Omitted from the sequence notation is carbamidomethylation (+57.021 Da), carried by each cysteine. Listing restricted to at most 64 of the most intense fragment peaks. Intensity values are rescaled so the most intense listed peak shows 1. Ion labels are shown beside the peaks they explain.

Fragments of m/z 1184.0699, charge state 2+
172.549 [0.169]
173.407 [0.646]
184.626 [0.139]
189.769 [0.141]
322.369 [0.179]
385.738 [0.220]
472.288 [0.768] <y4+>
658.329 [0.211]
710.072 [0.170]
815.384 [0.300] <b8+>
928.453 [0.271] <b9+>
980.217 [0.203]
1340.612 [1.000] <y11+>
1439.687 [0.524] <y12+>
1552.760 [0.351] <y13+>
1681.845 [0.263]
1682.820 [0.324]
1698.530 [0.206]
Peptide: DAISEAVELVSEDDFFQPSLR
Confidence: uncertain

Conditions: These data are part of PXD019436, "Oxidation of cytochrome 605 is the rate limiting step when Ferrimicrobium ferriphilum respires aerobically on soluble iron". Biological source: Ferrimicrobium acidiphilum DSM 19497. Recorded for this sample: strain: DSM 19497; material: cells. Protease: trypsin. Instrument used: Orbitrap Fusion. Fragmentation used: HCD.